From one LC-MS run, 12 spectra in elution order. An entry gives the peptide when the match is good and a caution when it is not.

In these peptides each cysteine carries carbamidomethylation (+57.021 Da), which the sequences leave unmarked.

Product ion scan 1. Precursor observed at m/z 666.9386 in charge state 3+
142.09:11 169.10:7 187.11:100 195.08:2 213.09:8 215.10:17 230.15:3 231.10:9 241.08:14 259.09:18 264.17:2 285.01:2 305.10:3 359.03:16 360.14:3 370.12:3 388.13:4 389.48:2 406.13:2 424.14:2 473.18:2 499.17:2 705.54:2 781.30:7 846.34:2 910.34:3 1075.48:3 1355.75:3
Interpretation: DVEEEEETKEGGDKM(ox)EE 90%
Calculated monoisotopic mass: 1997.7895 Da
Error: +2.2 ppm
Matched intensity: 73%
Source protein: Uncharacterized protein (SMACR_05977, A0A8S8ZUR8)
Identified fragments:
y3+ +M(ox)EE: 424.14
y7+: 781.30
y8+ +E: 910.34
b2+ +DV: 215.10
b4+ +EE: 473.18
y2-H2O+: 259.09
y3-CH4SO+: 360.14
y3-H2O+: 406.13
y8-CH4SO+: 846.34
a2+: 187.11
int ET-H2O: 213.09
int TK: 230.15
int ET: 231.10
int EEE-H2O: 370.12
int EEE: 388.13

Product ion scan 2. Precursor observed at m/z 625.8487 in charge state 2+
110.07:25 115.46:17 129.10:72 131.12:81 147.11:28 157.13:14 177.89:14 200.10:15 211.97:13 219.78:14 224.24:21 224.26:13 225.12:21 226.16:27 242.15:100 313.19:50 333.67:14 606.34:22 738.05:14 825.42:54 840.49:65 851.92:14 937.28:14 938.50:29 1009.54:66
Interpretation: IQAIGNHLAADK 90%
Calculated monoisotopic mass: 1249.6779 Da
Error: +4.0 ppm
Matched intensity: 56%
Source protein: Uncharacterized protein (SMACR_04100, A0A8S8ZIG9)
Identified fragments:
y1+ +K: 147.11
y8+: 825.42
y9+ +I: 938.50
y10+ +A: 1009.54
b2+ +IQ: 242.15
b3+ +A: 313.19
y1-H2O+: 129.10
b2-NH3+: 225.12
int QA: 200.10
imm(H): 110.07

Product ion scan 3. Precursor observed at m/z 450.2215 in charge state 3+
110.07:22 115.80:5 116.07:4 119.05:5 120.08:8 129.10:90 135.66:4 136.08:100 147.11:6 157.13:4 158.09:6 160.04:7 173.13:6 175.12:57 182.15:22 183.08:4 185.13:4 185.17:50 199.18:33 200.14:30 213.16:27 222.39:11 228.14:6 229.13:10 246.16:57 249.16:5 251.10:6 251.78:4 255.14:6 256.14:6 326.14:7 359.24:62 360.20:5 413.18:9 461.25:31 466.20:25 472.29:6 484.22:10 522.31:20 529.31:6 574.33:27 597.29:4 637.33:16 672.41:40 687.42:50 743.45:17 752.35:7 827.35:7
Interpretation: STHSALDDYIAR 99%
Calculated monoisotopic mass: 1347.6419 Da
Error: +0.6 ppm
Matched intensity: 45%
Source protein: Protein transport protein BOS1 (SMACR_05632, A0A8S8ZN08)
Identified fragments:
y1+ +R: 175.12
y2+ +A: 246.16
y3+ +I: 359.24
y4+ +Y: 522.31
y5+ +D: 637.33
y6+ +D: 752.35
b3+ +STH: 326.14
b4+ +S: 413.18
b5+ +A: 484.22
b6+ +L: 597.29
b8+ +DD: 827.35
y1-NH3+: 158.09
y2-NH3+: 229.13
b5-H2O+: 466.20
int AL-CO: 157.13
int AL: 185.13
imm(H): 110.07
imm(Y): 136.08
Probable co-eluting peptide: VIIITGGAR, 2+, precursor 450.29. Ions: b2+ 213.16, y4+ 360.20, y5+ 461.25, y6+ 574.33, y7+ 687.42

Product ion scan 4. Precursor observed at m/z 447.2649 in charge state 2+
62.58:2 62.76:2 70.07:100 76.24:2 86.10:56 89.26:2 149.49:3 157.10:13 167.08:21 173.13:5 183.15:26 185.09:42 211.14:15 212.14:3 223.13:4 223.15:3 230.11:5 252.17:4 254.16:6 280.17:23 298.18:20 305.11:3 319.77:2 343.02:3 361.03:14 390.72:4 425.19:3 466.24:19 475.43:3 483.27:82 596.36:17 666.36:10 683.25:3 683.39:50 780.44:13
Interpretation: unassigned

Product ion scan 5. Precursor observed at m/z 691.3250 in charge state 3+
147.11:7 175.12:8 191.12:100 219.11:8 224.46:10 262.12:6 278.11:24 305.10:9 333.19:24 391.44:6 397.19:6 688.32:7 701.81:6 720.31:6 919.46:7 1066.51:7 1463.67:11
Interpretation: AFGGYLGEDDKAKEEEWK 90%
Calculated monoisotopic mass: 2070.9535 Da
Error: -0.1 ppm
Matched intensity: 76%
Source protein: S-formylglutathione hydrolase (SMACR_02251, A0A8S8ZJR2)
Identified fragments:
y1+ +K: 147.11
y2+ +W: 333.19
y5+ +EEE: 720.31
y7+ +AK: 919.46
y12+: 1463.67
b2+ +AF: 219.11
a2+: 191.12
int FGG: 262.12
int GGY: 278.11

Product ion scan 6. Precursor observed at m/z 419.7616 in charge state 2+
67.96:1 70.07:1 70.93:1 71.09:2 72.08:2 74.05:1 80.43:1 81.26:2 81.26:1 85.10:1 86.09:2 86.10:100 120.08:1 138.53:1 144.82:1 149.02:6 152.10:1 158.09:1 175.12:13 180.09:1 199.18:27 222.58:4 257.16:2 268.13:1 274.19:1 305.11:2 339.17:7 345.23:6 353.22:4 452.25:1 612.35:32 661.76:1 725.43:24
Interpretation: no reliable match

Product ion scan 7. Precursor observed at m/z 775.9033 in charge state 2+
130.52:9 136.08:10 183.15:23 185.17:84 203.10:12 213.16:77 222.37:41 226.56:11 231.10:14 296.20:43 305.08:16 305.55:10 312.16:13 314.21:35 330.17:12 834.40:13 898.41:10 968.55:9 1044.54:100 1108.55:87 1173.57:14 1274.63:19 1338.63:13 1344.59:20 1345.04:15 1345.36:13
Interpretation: IVTEPLEM(ox)TQAFR 70%
Identified fragments:
y7+: 898.41
y9+ +PL: 1108.55
y11+ +TE: 1338.63
b2+ +IV: 213.16
b3+ +T: 314.21
y9-CH4SO+: 1044.54
b3-H2O+: 296.20
a2+: 185.17
int TE-CO: 203.10
int TE: 231.10
int VTE-H2O: 312.16
int VTE: 330.17

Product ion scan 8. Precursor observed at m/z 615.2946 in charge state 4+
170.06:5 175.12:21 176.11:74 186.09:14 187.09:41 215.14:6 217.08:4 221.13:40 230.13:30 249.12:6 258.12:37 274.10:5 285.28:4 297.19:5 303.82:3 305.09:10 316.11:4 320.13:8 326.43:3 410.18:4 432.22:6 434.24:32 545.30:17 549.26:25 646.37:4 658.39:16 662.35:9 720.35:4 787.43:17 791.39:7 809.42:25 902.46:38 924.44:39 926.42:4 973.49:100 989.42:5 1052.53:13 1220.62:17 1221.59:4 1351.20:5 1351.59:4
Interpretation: none found

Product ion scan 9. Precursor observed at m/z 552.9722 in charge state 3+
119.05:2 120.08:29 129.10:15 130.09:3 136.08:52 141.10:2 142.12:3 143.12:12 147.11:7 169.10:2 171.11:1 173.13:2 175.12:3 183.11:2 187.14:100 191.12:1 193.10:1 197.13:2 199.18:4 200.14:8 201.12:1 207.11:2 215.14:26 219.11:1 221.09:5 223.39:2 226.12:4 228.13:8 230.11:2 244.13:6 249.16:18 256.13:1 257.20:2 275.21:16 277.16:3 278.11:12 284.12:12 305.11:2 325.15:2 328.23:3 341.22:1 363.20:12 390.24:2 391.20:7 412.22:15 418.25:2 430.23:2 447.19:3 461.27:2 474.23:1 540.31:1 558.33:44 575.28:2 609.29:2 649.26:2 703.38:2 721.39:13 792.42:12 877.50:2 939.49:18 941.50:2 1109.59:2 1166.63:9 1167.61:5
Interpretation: TLLYGGIFAYPADKK 99%
Calculated monoisotopic mass: 1655.8923 Da
Error: +1.5 ppm
Matched intensity: 87%
Source protein: Fructose-1,6-bisphosphatase (SMACR_03433, A0A8S8ZIH3)
Identified fragments:
y1+ +K: 147.11
y2+ +K: 275.21
y3+ +D: 390.24
y4+ +A: 461.27
y5+ +P: 558.33
y6+ +Y: 721.39
y7+ +A: 792.42
y8+ +F: 939.49
y10+ +GI: 1109.59
y11+ +G: 1166.63
b2+ +TL: 215.14
b3+ +L: 328.23
y1-H2O+: 129.10
y1-NH3+: 130.09
y2-H2O+: 257.20
y5-H2O+: 540.31
y6-H2O+: 703.38
b2-H2O+: 197.13
a2+: 187.14
int PA-CO: 141.10
int GI-CO: 143.12
int PA: 169.10
int GI: 171.11
int FA-CO: 191.12
int YG-CO: 193.10
int FA: 219.11
int YG: 221.09
int GGI: 228.13
int DK: 244.13
int LY-CO: 249.16
int LY: 277.16
int YGG: 278.11
int PAD: 284.12
int LYGG: 391.20
int PADK: 412.22
int YPAD: 447.19
imm(F): 120.08
imm(Y): 136.08

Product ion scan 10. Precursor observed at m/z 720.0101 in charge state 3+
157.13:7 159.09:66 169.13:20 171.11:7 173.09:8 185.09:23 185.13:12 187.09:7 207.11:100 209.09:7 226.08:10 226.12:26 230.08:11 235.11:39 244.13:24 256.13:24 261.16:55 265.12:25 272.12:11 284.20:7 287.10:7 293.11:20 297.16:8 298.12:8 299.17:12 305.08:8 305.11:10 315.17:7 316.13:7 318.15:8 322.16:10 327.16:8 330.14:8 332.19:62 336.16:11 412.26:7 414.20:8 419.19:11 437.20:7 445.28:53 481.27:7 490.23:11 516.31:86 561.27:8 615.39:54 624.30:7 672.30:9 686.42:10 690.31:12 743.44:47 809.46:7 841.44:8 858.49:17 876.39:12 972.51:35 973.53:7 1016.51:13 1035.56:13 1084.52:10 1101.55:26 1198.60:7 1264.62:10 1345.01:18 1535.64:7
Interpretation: AYTTAAEWYENDGAVALANK 99%
Calculated monoisotopic mass: 2157.0015 Da
Error: +3.2 ppm
Matched intensity: 76%
Source protein: Vesicular-fusion protein SEC17 (SMACR_02395, A0A8S8ZJ07)
Identified fragments:
y2+ +NK: 261.16
y3+ +A: 332.19
y4+ +L: 445.28
y5+ +A: 516.31
y6+ +V: 615.39
y7+ +A: 686.42
y8+ +G: 743.44
y10+ +ND: 972.51
y11+ +E: 1101.55
y12+ +Y: 1264.62
b2+ +AY: 235.11
b3+ +T: 336.16
b4+ +T: 437.20
y2-NH3+: 244.13
y3-NH3+: 315.17
y9-NH3+: 841.44
y11-NH3+: 1084.52
y12-NH3++: 624.30
b3-H2O+: 318.15
b4-H2O+: 419.19
b5-H2O+: 490.23
b6-H2O+: 561.27
b7-H2O+: 690.31
b8-H2O+: 876.39
a2+: 207.11
int AL-CO: 157.13
int AV: 171.11
int TA: 173.09
int AL: 185.13
int ND: 230.08
int YT: 265.12
int AAE: 272.12
int VAL: 284.20
int NDG: 287.10
int YE: 293.11
int EW-H2O: 298.12
int LAN: 299.17
int EW: 316.13
imm(W): 159.09

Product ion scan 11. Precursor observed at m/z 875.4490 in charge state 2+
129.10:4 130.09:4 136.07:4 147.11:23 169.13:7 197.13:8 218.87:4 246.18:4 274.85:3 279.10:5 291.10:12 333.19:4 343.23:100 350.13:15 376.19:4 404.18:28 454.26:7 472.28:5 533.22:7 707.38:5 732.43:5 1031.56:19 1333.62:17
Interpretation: no reliable match

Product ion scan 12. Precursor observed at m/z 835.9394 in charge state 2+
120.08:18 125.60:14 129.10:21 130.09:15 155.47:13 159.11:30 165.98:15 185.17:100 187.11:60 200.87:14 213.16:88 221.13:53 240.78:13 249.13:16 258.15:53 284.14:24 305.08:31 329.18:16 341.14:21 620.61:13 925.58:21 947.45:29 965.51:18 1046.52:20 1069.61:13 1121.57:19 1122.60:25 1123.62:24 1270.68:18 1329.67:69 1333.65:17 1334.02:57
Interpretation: no confident match

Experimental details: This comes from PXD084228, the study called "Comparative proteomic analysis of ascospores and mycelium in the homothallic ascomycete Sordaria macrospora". Species: Sordaria macrospora. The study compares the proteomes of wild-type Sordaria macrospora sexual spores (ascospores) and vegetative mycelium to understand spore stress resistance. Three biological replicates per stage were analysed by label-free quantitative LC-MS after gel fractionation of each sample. Protease: trypsin. Instrument used: Q Exactive HF. Fragmentation used: HCD.